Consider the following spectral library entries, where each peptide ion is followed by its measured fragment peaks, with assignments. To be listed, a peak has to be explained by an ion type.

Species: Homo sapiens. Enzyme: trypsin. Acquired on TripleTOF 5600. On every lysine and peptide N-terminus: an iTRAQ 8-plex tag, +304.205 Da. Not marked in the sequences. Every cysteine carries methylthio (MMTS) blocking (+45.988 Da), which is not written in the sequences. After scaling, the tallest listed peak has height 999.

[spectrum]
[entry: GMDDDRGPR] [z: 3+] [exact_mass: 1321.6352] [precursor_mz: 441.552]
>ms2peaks
104.053(258) imm(M)
175.117(373) y(1)+
243.153(512) y(4)++
272.172(202) y(2)+
292.148(172) y(5)-NH3++
305.212(172) tag ion
312.168(259) y(3)-NH3+
329.194(626) y(3)+
358.183(344) y(6)++
362.229(834) b(1)+
465.277(115) a(2)+
468.270(317) y(4)-NH3+
485.296(115) y(4)+
600.326(999) y(5)+
608.304(213) b(3)+
698.314(98) y(6)-NH3+
723.326(377) b(4)+
1322.646(865) precursor+
Confidence: 99%